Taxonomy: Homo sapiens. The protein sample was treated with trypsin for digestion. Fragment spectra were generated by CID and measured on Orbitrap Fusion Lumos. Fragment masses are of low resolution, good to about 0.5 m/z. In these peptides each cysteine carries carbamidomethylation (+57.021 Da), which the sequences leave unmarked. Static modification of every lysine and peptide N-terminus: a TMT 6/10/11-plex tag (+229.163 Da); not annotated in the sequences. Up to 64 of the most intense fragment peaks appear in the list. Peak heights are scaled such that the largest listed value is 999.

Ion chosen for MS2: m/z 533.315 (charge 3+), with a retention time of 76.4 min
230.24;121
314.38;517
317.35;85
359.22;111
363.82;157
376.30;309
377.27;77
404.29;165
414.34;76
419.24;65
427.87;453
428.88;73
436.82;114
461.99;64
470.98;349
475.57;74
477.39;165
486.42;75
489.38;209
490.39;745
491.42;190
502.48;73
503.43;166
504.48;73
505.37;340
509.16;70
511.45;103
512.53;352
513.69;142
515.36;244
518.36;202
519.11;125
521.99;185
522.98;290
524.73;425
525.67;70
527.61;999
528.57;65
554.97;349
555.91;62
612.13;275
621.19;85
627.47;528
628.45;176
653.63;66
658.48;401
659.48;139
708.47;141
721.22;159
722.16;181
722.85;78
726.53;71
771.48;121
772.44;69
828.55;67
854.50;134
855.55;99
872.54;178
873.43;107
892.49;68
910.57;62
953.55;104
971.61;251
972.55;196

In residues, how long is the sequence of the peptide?
The peptide has 10 residues.

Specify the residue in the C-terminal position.
Lysine [K].

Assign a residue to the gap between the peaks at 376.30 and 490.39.
Observed 114.09, residue mass 114.04, matched to asparagine (N).

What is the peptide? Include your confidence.
GLEEITVHNK
Probability correct: 0.99

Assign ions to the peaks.
parent-18^3	527.61
y_2	490.39
y_3	627.47
y_6^3 or y_3^2	314.38
b_6-18^2	427.87
b_4	658.48
y_6^2	470.98
b_8^2	554.97
y_1	376.30
b_9^2	612.13
b_7	971.61
b_7 isotope	972.55
y_2 isotope	491.42
b_6	872.54
y_3 isotope	628.45
b_7-18^2	477.39
y_4^2	363.82
y_4-18	708.47
b_4 isotope	659.48
b_6-18	854.50
b_5	771.48
b_6^2	436.82
b_6 isotope	873.43
b_3-18	511.45
y_5^2	414.34
b_7^2	486.42
y_4	726.53
b_5 isotope	772.44
y_6-18^2	461.99